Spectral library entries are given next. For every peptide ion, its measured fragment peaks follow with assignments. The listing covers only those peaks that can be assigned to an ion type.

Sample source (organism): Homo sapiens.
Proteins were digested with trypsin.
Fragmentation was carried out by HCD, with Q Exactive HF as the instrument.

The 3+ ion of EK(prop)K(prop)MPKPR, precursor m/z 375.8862
#1 84.045 (19) = immonium E-H2O
#2 84.082 (56) = immonium K-NH3
#3 102.056 (10) = a1
#4 175.119 (34) = y1
#5 249.164 (16) = y4^2+
#6 272.172 (39) = y2
#7 296.161 (11) = b2-H2O
#8 314.683 (12) = y5^2+
#9 406.745 (30) = y6^2+
#10 480.286 (12) = b3-H2O
#11 497.321 (100) = y4
#12 498.800 (11) = y7^2+
#13 628.361 (23) = y5
Estimated confidence: 0.90

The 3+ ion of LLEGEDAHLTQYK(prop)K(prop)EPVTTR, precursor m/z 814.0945
#1 175.120 (22) = y1
#2 199.181 (92) = a2
#3 227.176 (38) = b2
#4 276.168 (7) = y2
#5 377.216 (21) = y3
#6 535.822 (8) = y8^2+
#7 573.337 (100) = y5
#8 702.379 (53) = y6
#9 856.972 (11) = y13^2+
#10 857.471 (13) = y13^2+ 13C
#11 865.410 (10) = b8
#12 886.501 (68) = y7
#13 892.492 (10) = y14^2+
#14 1043.039 (24) = y17^2+
#15 1070.624 (30) = y8
#16 1079.533 (9) = b10
#17 1098.555 (21) = y18-H2O^2+
#18 1107.562 (39) = y18^2+
#19 1164.114 (12) = y19^2+
#20 1207.596 (11) = b11
#21 1233.689 (23) = y9
#22 1361.748 (15) = y10
#23 1370.660 (10) = b12
#24 1462.795 (39) = y11
#25 1554.788 (9) = b13
#26 1575.880 (20) = y12
Estimated confidence: 0.90

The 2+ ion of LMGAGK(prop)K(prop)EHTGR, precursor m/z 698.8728
#1 104.054 (6) = immonium M
#2 175.120 (14) = y1
#3 189.070 (6) = int(MG)
#4 217.138 (70) = a2
#5 232.141 (26) = y2
#6 245.132 (21) = b2
#7 260.106 (6) = int(MGA)
#8 302.154 (33) = b3
#9 333.189 (39) = y3
#10 345.196 (9) = a4
#11 370.210 (7) = int(GAGK(prop))
#12 373.191 (6) = b4
#13 426.272 (5) = int(GK(prop)K(prop))
#14 470.248 (44) = y4
#15 484.271 (10) = y7^2+
#16 503.774 (6) = y8-H2O^2+
#17 512.781 (34) = y8^2+
#18 548.300 (28) = y9^2+
#19 567.805 (16) = y10-H2O^2+
#20 576.811 (89) = y10^2+
#21 581.279 (6) = y5-H2O
#22 599.291 (42) = y5
#23 633.325 (12) = y11-H2O^2+
#24 642.332 (54) = y11^2+
#25 689.868 (18) = precursor-H2O^2+
#26 783.413 (57) = y6
#27 967.535 (16) = y7
#28 1024.556 (62) = y8
#29 1064.549 (6) = b9
#30 1095.593 (15) = y9
#31 1134.595 (6) = y10-H2O
#32 1135.597 (7) = y10-NH3
#33 1152.616 (100) = y10
#34 1283.647 (8) = y11
Estimated confidence: 0.90